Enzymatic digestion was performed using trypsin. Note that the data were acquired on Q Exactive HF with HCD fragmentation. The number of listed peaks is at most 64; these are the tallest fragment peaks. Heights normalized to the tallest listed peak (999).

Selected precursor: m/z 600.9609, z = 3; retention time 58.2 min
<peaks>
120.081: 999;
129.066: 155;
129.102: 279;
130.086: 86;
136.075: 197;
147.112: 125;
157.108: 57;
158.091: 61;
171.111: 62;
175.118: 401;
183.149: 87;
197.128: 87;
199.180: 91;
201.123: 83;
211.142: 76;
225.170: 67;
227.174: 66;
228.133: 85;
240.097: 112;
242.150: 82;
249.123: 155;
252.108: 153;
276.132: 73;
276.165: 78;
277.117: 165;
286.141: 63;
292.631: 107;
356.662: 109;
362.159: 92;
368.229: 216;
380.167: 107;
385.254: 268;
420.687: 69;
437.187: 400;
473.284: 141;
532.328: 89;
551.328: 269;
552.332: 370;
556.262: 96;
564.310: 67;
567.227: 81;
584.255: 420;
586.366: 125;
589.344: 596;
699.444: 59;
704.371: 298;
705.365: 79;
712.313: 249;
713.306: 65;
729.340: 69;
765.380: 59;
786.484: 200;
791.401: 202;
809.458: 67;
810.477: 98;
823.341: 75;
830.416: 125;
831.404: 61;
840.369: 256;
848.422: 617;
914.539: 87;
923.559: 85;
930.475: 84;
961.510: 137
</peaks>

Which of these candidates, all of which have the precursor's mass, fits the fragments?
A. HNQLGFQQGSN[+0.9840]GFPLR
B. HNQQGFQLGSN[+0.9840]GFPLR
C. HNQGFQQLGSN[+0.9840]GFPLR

(C)

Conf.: 0.99
What each peak is: 120.081 [imm F], 848.422 [y8], 589.344 [y5], 584.255 [b5], 175.118 [y1], 437.187 [b4], 704.371 [y6], 385.254 [y3], 840.369 [b7], 712.313 [b6], 368.229 [y3-NH3], 791.401 [y7], 252.108 [b2], 961.510 [y9], 830.416 [y8-H2O], 356.662 [b6^2], 380.167 [b3], 292.631 [b5^2], 556.262 [a5], 362.159 [b3-H2O], 532.328 [y4], 183.149 [internal PL-CO], 242.150 [internal QL], 567.227 [b5-NH3], 211.142 [internal PL], 823.341 [b7-NH3], 276.132 [internal FQ], 420.687 [b7^2], 171.111 [internal LG], 158.091 [y1-NH3], 157.108 [y1-H2O]